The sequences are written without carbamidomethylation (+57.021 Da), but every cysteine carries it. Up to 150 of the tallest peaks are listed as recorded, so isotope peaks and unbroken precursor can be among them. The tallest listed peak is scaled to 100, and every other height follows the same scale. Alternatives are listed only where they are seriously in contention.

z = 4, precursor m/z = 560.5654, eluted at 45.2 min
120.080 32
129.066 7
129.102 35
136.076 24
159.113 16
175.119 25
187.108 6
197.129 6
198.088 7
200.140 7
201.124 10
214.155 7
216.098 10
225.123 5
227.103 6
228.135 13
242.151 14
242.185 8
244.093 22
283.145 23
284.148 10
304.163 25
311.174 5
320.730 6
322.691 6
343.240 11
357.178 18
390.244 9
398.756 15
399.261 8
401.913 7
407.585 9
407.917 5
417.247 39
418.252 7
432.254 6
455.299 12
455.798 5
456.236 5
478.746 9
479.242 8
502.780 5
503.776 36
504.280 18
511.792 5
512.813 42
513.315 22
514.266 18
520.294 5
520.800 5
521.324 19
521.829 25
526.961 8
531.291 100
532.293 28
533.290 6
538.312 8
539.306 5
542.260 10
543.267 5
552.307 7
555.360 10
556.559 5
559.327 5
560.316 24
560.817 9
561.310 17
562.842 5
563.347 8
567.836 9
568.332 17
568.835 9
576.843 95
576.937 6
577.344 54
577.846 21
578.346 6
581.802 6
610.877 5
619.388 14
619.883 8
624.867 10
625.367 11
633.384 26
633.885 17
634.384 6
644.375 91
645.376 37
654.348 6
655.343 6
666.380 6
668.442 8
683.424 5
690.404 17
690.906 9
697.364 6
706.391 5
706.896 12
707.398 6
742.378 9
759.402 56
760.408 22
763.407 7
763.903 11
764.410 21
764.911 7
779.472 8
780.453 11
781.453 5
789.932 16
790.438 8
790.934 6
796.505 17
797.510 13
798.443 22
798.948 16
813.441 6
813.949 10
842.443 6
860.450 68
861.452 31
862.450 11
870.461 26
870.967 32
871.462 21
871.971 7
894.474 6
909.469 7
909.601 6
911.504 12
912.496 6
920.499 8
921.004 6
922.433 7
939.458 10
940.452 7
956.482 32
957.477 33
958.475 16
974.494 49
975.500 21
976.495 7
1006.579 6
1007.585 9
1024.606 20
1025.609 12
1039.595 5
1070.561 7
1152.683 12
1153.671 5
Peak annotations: {"531.29": "y4+", "576.84": "b10++", "644.38": "y5+", "860.45": "y7+", "759.40": "y6+", "577.34": "b10++ M+1", "974.49": "y8+", "512.81": "b9++", "417.25": "y3+", "645.38": "y5+ M+1", "957.48": "y8-H2O+ M+1", "956.48": "y8-H2O+", "861.45": "y7+ M+1", "532.29": "y18++++", "633.38": "b11++", "304.16": "y2+", "175.12": "y1+", "760.41": "y6+ M+1", "244.09": "DQ internal", "513.32": "b9++ M+1", "798.44": "b14++", "975.50": "y8+ M+1", "577.85": "b10++ M+2", "514.27": "y4-NH3+", "357.18": "QID internal", "568.33": "b10-NH3++", "690.40": "b12++", "633.89": "b11++ M+1", "796.51": "b7+", "958.48": "y8-H2O+ M+2", "789.93": "b14-NH3++", "798.95": "b14++ M+1", "398.76": "b7++", "242.15": "LQ internal", "797.51": "b7+ M+1", "228.14": "NL internal", "455.30": "b8++", "1152.68": "b10+", "625.37": "b11-NH3++ M+1", "862.45": "y7+ M+2", "624.87": "b11-NH3++", "555.36": "b5+", "216.10": "NT internal", "568.84": "b10-NH3++ M+1", "1007.59": "b9-NH3+", "567.84": "b10-H2O++", "742.38": "y6-NH3+", "478.75": "y8-H2O++", "690.91": "b12++ M+1", "390.24": "b7-NH3++", "790.44": "b14-NH3++ M+1", "779.47": "b7-NH3+", "668.44": "b6+", "399.26": "b7++ M+1", "242.19": "b2+", "418.25": "y3+ M+1", "1070.56": "y9-NH3+", "198.09": "NT-H2O internal", "976.50": "y8+ M+2", "200.14": "KA internal", "214.16": "LQ-CO internal", "842.44": "y7-H2O+", "790.93": "b14-NH3++ M+2", "578.35": "b10++ M+3", "322.69": "y5++", "634.38": "b11++ M+2", "455.80": "b8++ M+1"}
Call: LKKANLQIDQINTDLNLER
P(correct): 99%
Modifications: none | Formula: C96H167N29O32 | Calculated mass: 2238.2332 Da | Precursor mass error: -0.3 ppm | Share of listed intensity explained: 62% | Bond coverage: 16 of 18 | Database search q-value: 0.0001 | Protein: Myosin-9 (MYH9, P35579) | Residues whose order the peaks leave open: K3-N5

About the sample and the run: The specimen is from Homo sapiens. Recorded for this sample: strain: HAP1; material: cells; genotype: ADO knockout, transfected with JUNB-FLAG plasmid; health: chronic myelogenous leukemia derived cell line; treatment: non-targeting control siRNA; dose: 25 nM siRNA; medium: IMDM; extract: JUNB-FLAG immunoprecipitation (Flag-Trap), Arg-C digest. Fragmentation was carried out by HCD, with Orbitrap Eclipse as the instrument.